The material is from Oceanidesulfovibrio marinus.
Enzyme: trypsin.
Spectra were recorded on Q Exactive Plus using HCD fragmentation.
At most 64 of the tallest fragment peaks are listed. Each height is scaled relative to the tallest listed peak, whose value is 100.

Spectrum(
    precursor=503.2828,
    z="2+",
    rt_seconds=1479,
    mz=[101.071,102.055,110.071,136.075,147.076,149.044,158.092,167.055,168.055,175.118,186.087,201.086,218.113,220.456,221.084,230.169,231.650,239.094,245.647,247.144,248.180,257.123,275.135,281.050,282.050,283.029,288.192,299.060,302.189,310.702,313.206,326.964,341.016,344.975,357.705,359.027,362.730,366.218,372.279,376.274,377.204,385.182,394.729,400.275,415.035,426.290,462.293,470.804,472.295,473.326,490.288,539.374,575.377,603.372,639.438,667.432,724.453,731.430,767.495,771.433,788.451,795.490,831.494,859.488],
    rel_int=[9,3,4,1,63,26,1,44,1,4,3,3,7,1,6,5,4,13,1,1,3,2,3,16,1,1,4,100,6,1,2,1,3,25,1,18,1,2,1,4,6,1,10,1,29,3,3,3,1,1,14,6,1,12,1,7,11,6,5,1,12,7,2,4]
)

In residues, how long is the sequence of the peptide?
A total of 7 residues.

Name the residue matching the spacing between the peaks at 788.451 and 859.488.
The two peaks differ by 71.037; this matches alanine (A), residue mass 71.037.

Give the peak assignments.
Q immonium (101.071), y1 (147.076), y2-NH3 (201.086), y2 (218.113), intact tag (230.169), y3-H2O (257.123), y3 (275.135), b1 (377.204), y4-H2O (385.182), b2-CH4SO (426.290), a2 (462.293), b2 (490.288), b3-CH4SO (539.374), a3 (575.377), b3 (603.372), b4-CH4SO (667.432), b5-CH4SO (724.453), b4 (731.430), b5 (788.451), b6-CH4SO (795.490), a6 (831.494), b6 (859.488)

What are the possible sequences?
[+229.1629]-M[+15.9949]ILQGAQ (99%)

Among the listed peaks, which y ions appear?
y1, y2 and y3.

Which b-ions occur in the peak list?
b1, b2, b3, b4, b5 and b6.

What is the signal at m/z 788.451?
m/z 788.451 is assigned as b5, that is, the first 5 residues (MILQG), charge 1+.